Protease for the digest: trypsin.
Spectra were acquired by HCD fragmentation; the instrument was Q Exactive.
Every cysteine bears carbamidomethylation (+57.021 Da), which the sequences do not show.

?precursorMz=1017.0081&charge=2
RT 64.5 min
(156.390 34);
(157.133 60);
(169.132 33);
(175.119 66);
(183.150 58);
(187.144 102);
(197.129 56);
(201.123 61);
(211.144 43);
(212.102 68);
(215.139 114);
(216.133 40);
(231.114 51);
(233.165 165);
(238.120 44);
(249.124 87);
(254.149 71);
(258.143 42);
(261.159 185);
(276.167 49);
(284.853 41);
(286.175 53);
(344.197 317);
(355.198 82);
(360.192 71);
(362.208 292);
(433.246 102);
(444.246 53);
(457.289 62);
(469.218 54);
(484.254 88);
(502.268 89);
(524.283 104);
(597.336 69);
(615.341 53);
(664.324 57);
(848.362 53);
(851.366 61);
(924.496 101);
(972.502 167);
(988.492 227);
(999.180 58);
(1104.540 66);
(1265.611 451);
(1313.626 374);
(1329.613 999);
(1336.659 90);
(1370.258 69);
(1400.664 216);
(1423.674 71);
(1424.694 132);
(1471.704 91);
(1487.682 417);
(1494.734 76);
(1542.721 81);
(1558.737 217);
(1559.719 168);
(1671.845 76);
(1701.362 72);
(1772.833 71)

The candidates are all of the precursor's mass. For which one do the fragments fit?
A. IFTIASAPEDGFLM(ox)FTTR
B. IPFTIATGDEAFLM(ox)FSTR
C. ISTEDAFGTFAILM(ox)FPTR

A
A count of matched b and y ions gives 8 for A, 4 for B and 3 for C.

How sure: 0.99
Fragment matches: 175.119 (y1), 187.144 (int TI-CO), 197.129 (int TI-H2O), 215.139 (int TI), 231.114 (int FT-H2O), 233.165 (a2), 249.124 (int FT), 261.159 (b2), 276.167 (y2), 286.175 (int TIA), 344.197 (b3-H2O), 362.208 (b3), 433.246 (int FTIA), 524.283 (y4), 924.496 (y8-CH4SO), 988.492 (y8), 1265.611 (y11-CH4SO), 1329.613 (y11), 1336.659 (y12-CH4SO), 1487.682 (y13)